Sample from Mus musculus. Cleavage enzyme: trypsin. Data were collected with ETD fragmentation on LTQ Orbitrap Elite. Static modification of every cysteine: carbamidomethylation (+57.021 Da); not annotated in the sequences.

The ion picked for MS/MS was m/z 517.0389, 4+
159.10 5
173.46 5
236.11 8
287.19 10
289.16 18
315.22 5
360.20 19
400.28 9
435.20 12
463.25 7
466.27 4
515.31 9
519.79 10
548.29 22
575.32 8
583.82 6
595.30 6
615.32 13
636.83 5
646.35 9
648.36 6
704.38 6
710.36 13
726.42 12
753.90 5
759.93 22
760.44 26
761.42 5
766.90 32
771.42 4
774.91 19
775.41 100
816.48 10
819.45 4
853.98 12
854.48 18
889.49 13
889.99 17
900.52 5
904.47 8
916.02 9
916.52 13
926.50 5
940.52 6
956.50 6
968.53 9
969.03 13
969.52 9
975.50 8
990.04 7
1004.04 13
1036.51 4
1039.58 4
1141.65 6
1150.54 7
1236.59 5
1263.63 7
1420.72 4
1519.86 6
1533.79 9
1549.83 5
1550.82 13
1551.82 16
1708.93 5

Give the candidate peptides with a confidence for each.
AM(ox)AQLRVPQLGPRAPSATGK
Match confidence: high, 99%

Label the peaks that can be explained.
| m/z | ion |
|---|---|
| 236.11 | c2+ |
| 289.16 | z3+ |
| 360.20 | z4+ |
| 435.20 | c4+ |
| 463.25 | z10++ |
| 519.79 | z11++ |
| 548.29 | c5+ |
| 583.82 | z12++ |
| 615.32 | z7+ |
| 648.36 | c12++ |
| 704.38 | c6+ |
| 726.42 | c13++ |
| 759.93 | z15++ |
| 760.44 | z15++ 13C |
| 771.42 | z8+ |
| 816.48 | z16++ |
| 853.98 | c16++ |
| 854.48 | c16++ 13C |
| 889.49 | c17++ |
| 889.99 | c17++ 13C |
| 916.02 | z18++ |
| 916.52 | z18++ 13C |
| 968.53 | c19++ |
| 969.03 | c19++ 13C |
| 1039.58 | z11+H+ |
| 1141.65 | c10+ |
| 1519.86 | z15+H+ |

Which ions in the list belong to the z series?
z3, z4, z7, z8, z10, z11, z12, z15, z16 and z18.

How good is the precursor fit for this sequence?
Calculation gives m/z 517.0388, hence an error of +0.1 ppm.

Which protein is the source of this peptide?
MAP kinase-activating death domain protein (Madd, Q80U28), residues 1081 to 1100.

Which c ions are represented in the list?
c2, c4, c5, c6, c10, c12, c13, c16, c17 and c19.